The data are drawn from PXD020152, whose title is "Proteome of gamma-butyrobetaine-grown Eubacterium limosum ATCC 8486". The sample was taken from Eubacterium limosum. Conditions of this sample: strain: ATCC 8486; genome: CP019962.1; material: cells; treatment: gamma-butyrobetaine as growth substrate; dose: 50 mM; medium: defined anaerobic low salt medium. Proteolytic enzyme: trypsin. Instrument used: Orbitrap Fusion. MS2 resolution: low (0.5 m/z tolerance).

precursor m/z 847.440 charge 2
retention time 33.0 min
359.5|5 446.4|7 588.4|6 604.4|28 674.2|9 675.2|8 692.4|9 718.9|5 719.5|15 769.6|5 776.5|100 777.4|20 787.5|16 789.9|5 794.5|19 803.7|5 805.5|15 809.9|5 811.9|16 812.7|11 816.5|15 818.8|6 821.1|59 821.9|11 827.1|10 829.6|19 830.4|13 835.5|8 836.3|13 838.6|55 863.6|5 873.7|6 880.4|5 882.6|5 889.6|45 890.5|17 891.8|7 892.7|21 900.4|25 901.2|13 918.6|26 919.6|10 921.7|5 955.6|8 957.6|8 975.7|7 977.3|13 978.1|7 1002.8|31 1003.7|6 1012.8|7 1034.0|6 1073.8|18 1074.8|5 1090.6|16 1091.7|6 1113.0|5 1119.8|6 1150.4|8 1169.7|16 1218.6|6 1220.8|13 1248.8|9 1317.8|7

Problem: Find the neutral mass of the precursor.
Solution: 1692.865 Da, calculated as (m/z − 1.00728) × 2.

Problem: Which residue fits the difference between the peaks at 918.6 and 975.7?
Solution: The two peaks differ by 57.1; this matches glycine (G), residue mass 57.0.

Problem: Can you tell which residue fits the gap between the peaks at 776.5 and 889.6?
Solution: The observed gap, 113.1, agrees with the residue mass of leucine or isoleucine (L/I), 113.1.

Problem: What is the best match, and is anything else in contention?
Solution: LTDGSFALLGDGTSLAR
Probability correct: 99%

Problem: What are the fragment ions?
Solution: 776.5 -> y8, 838.6 -> precursor-H2O²⁺, 889.6 -> y9, 1002.8 -> y10, 604.4 -> y6, 918.6 -> b9, 777.4 -> y8 isotope, 1073.8 -> y11, 890.5 -> y9 isotope, 1090.6 -> b11, 787.5 -> b8-H2O, 805.5 -> b8, 719.5 -> y7, 1220.8 -> y12, 919.6 -> b9 isotope, 692.4 -> b7, 1248.8 -> b13, 957.6 -> b10-H2O, 446.4 -> y4, 975.7 -> b10, 1317.8 -> b14-H2O, 1119.8 -> a12, 1091.7 -> b11 isotope, 1003.7 -> y10 isotope, 359.5 -> y3, 1074.8 -> y11 isotope

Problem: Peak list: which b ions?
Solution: b7, b8, b9, b10, b11 and b13.